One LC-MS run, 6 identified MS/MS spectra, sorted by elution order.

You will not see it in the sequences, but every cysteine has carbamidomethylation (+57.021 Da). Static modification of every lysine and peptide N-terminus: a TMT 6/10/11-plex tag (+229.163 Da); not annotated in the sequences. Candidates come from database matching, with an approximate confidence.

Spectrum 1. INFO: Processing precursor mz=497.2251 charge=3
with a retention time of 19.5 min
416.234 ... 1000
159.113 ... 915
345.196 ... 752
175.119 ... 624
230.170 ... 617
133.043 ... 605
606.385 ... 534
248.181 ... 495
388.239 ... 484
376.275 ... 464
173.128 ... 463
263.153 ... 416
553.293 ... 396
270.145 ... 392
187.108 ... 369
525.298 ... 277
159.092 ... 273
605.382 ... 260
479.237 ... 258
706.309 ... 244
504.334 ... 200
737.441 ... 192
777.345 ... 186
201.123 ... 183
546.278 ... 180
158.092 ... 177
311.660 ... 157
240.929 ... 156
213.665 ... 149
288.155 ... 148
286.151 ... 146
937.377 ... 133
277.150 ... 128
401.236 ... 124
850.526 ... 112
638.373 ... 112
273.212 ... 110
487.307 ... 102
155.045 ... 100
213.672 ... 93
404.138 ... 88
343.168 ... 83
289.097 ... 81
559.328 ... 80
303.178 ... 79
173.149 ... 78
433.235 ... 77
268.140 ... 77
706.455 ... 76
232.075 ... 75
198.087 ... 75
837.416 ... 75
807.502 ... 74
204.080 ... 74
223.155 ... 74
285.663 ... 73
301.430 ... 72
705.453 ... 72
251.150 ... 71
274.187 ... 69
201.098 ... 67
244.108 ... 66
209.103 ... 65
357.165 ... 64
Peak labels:
y(1) +R: 175.119
y(2) +Q: 303.178
y(4) +GW: 546.278
y(5) +C: 706.309
y(6) +A: 777.345
y(7) +C: 937.377
b(1) +D: 345.196
b(2) +A: 416.234
b(3) +H: 553.293
b(3)++: 277.150
b(4)++ +C: 357.165
y(1)-NH3: 158.092
y(2)-NH3: 286.151
a(2): 388.239
a(3): 525.298
int. ACG: 289.097
int. CGW: 404.138
imm(C(cam)): 133.043
imm(W): 159.092
whole tag: 230.170
Likeliest peptide: DAHCACGWQR
Confidence: secure, 99%
Precursor error: -1.3 ppm; Explained intensity: 45%; Bond coverage: 8 of 9; Precursor neutral mass: 1488.653 Da

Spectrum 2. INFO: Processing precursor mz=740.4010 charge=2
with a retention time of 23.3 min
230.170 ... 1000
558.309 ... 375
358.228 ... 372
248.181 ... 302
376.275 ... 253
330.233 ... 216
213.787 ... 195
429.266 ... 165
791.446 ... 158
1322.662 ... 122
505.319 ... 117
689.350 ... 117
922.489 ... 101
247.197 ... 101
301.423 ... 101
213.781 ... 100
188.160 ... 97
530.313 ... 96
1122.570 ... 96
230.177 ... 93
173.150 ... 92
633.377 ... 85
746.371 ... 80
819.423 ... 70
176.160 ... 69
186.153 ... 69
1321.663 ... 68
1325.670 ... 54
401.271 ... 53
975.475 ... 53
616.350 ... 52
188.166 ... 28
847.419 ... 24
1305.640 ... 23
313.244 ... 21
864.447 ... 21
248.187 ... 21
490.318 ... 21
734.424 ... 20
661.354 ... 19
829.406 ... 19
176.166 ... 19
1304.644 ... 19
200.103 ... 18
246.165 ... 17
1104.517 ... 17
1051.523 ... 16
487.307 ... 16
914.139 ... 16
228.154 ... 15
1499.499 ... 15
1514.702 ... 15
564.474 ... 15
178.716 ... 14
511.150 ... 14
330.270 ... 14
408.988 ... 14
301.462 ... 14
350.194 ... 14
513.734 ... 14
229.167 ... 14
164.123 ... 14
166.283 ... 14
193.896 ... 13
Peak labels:
y(1) +K: 376.275
y(2) +E: 505.319
y(3) +Q: 633.377
y(4) +T: 734.424
y(5) +G: 791.446
y(6) +M: 922.489
y(7) +E: 1051.523
y(8) +A: 1122.570
b(1) +Q: 358.228
b(2) +A: 429.266
b(3) +E: 558.309
b(4) +M: 689.350
b(5) +G: 746.371
b(6) +T: 847.419
b(7) +Q: 975.475
b(8) +E: 1104.517
y(2)-H2O: 487.307
y(3)-NH3: 616.350
b(6)-H2O: 829.406
a(1): 330.233
a(2): 401.271
a(3): 530.313
a(4): 661.354
a(6): 819.423
whole tag: 230.170
Likeliest peptide: QAEMGTQEK
Confidence: secure, 99%
Precursor error: +4.7 ppm; Explained intensity: 65%; Bond coverage: 8 of 8; Precursor neutral mass: 1478.787 Da

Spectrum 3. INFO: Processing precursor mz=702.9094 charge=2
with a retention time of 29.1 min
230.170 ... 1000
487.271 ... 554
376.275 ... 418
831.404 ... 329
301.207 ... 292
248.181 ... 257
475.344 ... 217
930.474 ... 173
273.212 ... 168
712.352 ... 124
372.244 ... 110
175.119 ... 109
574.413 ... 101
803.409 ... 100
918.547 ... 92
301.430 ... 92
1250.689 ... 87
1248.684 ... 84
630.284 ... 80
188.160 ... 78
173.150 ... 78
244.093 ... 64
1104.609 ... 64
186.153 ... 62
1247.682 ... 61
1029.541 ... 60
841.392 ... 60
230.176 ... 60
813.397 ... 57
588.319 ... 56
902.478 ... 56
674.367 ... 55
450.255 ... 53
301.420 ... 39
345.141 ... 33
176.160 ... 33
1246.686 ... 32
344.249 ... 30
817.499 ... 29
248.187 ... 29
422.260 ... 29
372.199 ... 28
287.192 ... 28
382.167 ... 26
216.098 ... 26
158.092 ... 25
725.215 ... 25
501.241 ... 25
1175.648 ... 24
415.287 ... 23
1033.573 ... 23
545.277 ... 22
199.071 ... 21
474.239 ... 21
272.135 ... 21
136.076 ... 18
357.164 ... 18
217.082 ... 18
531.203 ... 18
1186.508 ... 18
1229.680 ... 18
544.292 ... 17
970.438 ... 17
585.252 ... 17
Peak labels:
y(1) +K: 376.275
y(2) +V: 475.344
y(3) +V: 574.413
y(5) +NE: 817.499
y(6) +T: 918.547
y(7) +D: 1033.573
y(8) +A: 1104.609
b(1) +A: 301.207
b(2) +A: 372.244
b(3) +D: 487.271
b(4) +T: 588.319
b(6) +NE: 831.404
b(7) +V: 930.474
b(8) +V: 1029.541
y(8)-NH3++: 544.292
b(6)-H2O: 813.397
a(1): 273.212
a(2): 344.249
a(6): 803.409
a(7): 902.478
int. DT-H2O: 199.071
int. TN: 216.098
int. DT: 217.082
int. NE: 244.093
int. TNE: 345.141
whole tag: 230.170
Likeliest peptide: AADTNEVVK
Confidence: secure, 99%
Precursor error: +1.2 ppm; Explained intensity: 68%; Bond coverage: 7 of 8; Precursor neutral mass: 1403.804 Da

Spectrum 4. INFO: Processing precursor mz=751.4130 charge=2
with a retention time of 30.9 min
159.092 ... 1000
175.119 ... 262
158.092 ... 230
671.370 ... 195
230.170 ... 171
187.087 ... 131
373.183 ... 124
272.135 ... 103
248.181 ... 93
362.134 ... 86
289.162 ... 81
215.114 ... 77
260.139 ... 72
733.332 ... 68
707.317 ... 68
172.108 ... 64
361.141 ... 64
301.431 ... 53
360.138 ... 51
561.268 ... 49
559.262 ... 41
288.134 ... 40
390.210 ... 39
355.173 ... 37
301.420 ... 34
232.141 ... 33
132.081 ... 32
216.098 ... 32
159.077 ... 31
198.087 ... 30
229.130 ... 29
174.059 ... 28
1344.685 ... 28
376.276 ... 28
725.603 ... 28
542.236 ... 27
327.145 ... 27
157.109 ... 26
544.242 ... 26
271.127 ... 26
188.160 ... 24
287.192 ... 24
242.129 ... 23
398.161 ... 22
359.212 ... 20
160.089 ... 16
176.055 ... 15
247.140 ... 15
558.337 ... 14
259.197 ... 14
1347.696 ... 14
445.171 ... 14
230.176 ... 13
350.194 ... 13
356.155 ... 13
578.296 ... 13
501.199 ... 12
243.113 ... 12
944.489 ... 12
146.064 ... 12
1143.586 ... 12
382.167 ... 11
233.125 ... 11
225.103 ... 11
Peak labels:
y(1) +R: 175.119
y(5): 558.337
b(1) +G: 287.192
b(8): 944.489
b(10) +AQ: 1143.586
y(1)-H2O: 157.109
y(1)-NH3: 158.092
y(2)-NH3: 229.130
a(1): 259.197
whole tag: 230.170
Likeliest peptide: GPSGTVSEAQLAR
Confidence: probable, 90%
Precursor error: +1.0 ppm; Explained intensity: 20%; Bond coverage: 4 of 12; Precursor neutral mass: 1500.811 Da

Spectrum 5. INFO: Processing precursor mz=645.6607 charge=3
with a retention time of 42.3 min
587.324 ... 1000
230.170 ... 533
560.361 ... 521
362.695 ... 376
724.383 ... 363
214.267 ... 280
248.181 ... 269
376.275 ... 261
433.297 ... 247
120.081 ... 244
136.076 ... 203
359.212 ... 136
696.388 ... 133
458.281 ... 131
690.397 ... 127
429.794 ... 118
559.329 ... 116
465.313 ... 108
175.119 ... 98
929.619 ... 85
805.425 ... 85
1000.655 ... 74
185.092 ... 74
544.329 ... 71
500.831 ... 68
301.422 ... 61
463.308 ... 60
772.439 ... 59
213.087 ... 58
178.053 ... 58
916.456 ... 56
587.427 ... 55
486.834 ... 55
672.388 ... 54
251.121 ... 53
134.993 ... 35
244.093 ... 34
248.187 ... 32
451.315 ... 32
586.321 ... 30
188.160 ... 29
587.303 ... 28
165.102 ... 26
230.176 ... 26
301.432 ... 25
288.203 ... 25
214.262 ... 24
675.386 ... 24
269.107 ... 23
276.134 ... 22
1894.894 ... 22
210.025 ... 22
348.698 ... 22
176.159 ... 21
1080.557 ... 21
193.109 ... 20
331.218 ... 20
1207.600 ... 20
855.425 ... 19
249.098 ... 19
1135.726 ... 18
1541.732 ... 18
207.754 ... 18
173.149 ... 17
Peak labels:
y(1) +K: 376.275
y(2) +G: 433.297
y(4) +EQ: 690.397
y(5) +D: 805.425
y(7) +FQ: 1080.557
b(1) +E: 359.212
b(2) +V: 458.281
b(3) +E: 587.324
b(4) +H: 724.383
b(4)++: 362.695
b(5) +M: 855.425
y(3)-NH3: 544.329
y(4)-H2O: 672.388
y(6)-NH3: 916.456
a(1): 331.218
a(3): 559.329
a(4): 696.388
int. QD: 244.093
int. HM: 269.107
int. FQ: 276.134
imm(F): 120.081
whole tag: 230.170
Likeliest peptide: EVEHMFQDEQGK
Confidence: secure, 99%
Precursor error: -0.4 ppm; Explained intensity: 58%; Bond coverage: 9 of 11; Precursor neutral mass: 1933.960 Da

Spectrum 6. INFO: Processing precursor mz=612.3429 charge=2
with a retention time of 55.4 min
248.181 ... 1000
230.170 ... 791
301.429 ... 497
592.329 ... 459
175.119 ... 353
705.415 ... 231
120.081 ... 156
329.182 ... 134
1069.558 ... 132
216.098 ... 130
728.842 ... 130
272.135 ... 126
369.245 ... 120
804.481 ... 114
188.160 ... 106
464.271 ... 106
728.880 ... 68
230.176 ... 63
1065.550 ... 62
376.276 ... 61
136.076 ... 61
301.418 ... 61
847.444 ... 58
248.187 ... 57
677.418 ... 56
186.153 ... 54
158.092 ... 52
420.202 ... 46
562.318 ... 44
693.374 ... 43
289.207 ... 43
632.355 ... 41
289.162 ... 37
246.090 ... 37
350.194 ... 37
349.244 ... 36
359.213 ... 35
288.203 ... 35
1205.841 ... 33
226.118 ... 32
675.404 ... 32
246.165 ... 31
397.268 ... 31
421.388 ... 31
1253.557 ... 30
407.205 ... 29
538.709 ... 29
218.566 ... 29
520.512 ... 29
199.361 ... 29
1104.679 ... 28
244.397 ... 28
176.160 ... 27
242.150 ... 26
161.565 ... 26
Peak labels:
y(1) +R: 175.119
y(2) +N: 289.162
y(3) +M: 420.202
y(5) +LV: 632.355
y(7) +SQ: 847.444
b(2) +FS: 464.271
b(3) +Q: 592.329
b(4) +L: 705.415
b(5) +V: 804.481
y(1)-NH3: 158.092
y(2)-NH3: 272.135
a(1): 349.244
a(4): 677.418
int. SQL: 329.182
imm(F): 120.081
whole tag: 230.170
Likeliest peptide: FSQLVMNR
Confidence: secure, 99%
Precursor error: +1.4 ppm; Explained intensity: 45%; Bond coverage: 7 of 7; Precursor neutral mass: 1222.671 Da

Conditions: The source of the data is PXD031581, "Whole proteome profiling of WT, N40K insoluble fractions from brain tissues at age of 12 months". The specimen is from Mus musculus. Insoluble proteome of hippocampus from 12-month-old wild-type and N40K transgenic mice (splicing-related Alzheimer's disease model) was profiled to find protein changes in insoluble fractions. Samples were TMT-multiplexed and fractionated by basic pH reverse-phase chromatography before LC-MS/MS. Conditions of this sample: run type: fraction series; material: hippocampus; time: 12 months of age; extract: RIPA-insoluble fraction (8 M urea, 2% SDS); tmt mix: wild type and N40K transgenic; fraction: 28. Proteins were digested with trypsin. Instrument: Q Exactive HF, HCD.